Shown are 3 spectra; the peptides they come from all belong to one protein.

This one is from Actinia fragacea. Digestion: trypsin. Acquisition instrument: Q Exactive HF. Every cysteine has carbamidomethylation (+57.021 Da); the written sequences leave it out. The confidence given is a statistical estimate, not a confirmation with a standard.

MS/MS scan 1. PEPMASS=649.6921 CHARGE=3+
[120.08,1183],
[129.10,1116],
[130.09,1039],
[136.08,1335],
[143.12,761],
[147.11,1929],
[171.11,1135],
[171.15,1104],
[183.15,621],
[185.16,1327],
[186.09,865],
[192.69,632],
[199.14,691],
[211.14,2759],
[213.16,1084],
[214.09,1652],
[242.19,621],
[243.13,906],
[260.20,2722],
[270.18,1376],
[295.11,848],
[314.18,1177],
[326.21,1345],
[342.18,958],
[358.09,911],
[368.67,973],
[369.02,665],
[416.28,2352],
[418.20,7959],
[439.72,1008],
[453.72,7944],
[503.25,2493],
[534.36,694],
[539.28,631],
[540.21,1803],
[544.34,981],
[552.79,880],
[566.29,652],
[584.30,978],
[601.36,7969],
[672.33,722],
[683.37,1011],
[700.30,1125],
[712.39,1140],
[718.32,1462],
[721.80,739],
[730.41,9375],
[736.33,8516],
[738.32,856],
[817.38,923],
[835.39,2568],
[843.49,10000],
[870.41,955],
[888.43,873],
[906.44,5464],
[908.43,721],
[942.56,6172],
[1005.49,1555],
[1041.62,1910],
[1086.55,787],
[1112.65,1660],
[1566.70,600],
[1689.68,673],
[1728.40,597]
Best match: FM(ox)STGPVVAVVLEGQGVIK
ID confidence: 99%
Peak labels: 147.11 y1, 260.20 y2, 416.28 y4, 544.34 y5, 601.36 y6, 730.41 y7, 843.49 y8, 942.56 y9, 1041.62 y10, 1112.65 y11, 295.11 b2, 540.21 b5, 736.33 b7, 835.39 b8, 906.44 b9, 1005.49 b10, 129.10 y1-18, 130.09 y1-17, 242.19 y2-18, 712.39 y7-18, 672.33 b7-64, 718.32 b7-18, 817.38 b8-18, 888.43 b9-18, 1086.55 b11-18, 143.12 int VA-28, 171.11 int VA, 171.15 int VV-28, 185.16 int VL-28, 186.09 int GQ, 199.14 int VV, 213.16 int VL, 243.13 int LE, 270.18 int VVA, 342.18 int GQGV, 120.08 imm(F)

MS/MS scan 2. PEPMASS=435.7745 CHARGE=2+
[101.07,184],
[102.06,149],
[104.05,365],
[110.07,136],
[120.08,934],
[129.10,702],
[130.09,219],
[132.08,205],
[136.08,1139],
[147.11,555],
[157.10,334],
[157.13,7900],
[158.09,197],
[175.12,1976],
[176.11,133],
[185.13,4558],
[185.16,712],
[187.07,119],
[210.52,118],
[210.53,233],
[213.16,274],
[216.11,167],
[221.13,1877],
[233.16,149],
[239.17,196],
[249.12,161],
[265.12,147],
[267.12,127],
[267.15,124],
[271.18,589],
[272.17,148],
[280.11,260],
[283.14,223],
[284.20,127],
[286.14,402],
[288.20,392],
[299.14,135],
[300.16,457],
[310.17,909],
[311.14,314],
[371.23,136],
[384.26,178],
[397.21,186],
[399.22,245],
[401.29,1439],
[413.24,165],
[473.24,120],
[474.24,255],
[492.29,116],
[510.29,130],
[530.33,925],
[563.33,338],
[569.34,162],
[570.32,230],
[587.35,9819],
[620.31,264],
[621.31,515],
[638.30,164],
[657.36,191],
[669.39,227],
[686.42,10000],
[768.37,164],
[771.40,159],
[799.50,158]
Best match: ALVGEIIR
ID confidence: 99%
Peak labels: 175.12 y1, 288.20 y2, 401.29 y3, 530.33 y4, 587.35 y5, 686.42 y6, 799.50 y7, 185.13 b2, 284.20 b3, 158.09 y1-17, 271.18 y2-17, 384.26 y3-17, 569.34 y5-18, 570.32 y5-17, 669.39 y6-17, 157.13 a2, 129.10 int VG-28, 157.10 int VG, 185.16 int LV-28, 187.07 int GE, 213.16 int LV, 286.14 int VGE, 300.16 int GEI, 399.22 int LVGE, 413.24 int GEII, 102.06 imm(E)

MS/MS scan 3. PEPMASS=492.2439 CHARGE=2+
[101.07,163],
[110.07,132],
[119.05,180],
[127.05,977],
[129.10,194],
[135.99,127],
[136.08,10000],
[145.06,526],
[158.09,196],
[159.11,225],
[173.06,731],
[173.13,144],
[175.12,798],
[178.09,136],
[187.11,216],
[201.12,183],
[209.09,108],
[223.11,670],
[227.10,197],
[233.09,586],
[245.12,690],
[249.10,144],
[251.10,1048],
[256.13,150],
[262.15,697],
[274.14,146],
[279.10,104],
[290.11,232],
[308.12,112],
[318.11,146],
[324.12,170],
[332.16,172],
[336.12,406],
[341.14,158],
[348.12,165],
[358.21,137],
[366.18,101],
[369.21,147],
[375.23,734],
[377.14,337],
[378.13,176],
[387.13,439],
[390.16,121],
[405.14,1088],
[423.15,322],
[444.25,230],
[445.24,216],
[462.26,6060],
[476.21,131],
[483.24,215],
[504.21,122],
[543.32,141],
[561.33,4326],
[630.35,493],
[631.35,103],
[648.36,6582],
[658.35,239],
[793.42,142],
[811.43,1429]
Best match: GDYSVSISR
ID confidence: 99%
Peak labels: 175.12 y1, 262.15 y2, 375.23 y3, 462.26 y4, 561.33 y5, 648.36 y6, 811.43 y7, 173.06 b2, 336.12 b3, 423.15 b4, 158.09 y1-17, 245.12 y2-17, 358.21 y3-17, 444.25 y4-18, 445.24 y4-17, 543.32 y5-18, 630.35 y6-18, 793.42 y7-18, 318.11 b3-18, 405.14 b4-18, 504.21 b5-18, 145.06 a2, 308.12 a3, 483.24 precursor-18^2+, 159.11 int SV-28, 173.13 int SI-28, 187.11 int SV, 201.12 int SI, 223.11 int YS-28, 233.09 int YS-18, 251.10 int YS, 256.13 int SVS-18, 274.14 int SVS, 279.10 int DY, 136.08 imm(Y)

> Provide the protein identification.
Nucleoside diphosphate kinase (LOC116296968, A0A6P8I8H1, Actinia tenebrosa).

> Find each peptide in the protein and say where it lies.
ALVGEIIR (20-27), FMSTGPVVAVVLEGQGVIK (68-86), GDYSVSISR (107-115).

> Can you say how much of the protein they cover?
36 of the 151 residues, or 24%.